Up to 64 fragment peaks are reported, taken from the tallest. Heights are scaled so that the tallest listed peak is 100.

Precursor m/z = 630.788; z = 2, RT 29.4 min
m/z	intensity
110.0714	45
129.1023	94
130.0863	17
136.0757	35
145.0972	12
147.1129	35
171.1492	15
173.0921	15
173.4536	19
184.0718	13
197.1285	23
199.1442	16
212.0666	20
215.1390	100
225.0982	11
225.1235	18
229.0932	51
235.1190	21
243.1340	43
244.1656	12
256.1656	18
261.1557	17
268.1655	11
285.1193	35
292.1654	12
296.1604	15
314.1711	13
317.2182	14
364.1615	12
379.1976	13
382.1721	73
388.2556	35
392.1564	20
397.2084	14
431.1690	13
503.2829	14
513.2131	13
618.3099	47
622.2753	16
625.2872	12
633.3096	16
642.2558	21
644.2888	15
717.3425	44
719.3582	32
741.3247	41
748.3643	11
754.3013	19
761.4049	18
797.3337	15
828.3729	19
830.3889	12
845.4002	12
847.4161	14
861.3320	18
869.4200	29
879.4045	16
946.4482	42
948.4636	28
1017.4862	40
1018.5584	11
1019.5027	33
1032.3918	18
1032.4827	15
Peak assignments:
y2+ +HE 285.1193
y3+ +P 382.1721
y4+ +M 513.2131
y5+ +E 642.2558
y6+ +V 741.3247
y7+ +K 869.4200
y8+ +Y 1032.4827
b2+ +NN 229.0932
b3+ +Y 392.1564
b6+ +KVE 748.3643
b7+ +M 879.4045
b2-NH3+ 212.0666
a3+ 364.1615
precursor-NH3++ 622.2753
imm. H 110.0714
imm. Y 136.0757
Leading candidate: NNYKVEMPHE
Assignment confidence: near certain, 99%
Mods: none | Calculated monoisotopic mass: 1259.5605 Da | Explained intensity: 29% | Backbone bonds with an ion: 7 of 9 | Organism: Sulfurospirillum multivorans | Neutral mass: 1259.561 Da | Residues the ladder does not order: H9-E10
Probable co-eluting peptide: HSEVEGDYDVKEEVEK, charge 3, m/z 631.29; its peaks: y1+ 147.1129, b2+ 225.0982, y5+ 633.3096, b7+ 754.3013, y6+ 761.4049, b9+ 1032.3918

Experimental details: The study covers Sulfurospirillum multivorans and Sulfurospirillum cavolei NBRC 109482. Proteomics of Sulfurospirillum multivorans and Sulfurospirillum cavolei to study fermentative hydrogen production. Cells were grown on pyruvate alone (fermentation) or pyruvate with fumarate as electron acceptor (respiration), and their proteomes were compared to identify the hydrogenase and enzymes involved in fermentation. Experimental condition: material: cells; extract: crude extract, short SDS gel cleanup. Peptides were produced with trypsin as the protease. Mass spectrometer Orbitrap Fusion, fragmentation HCD.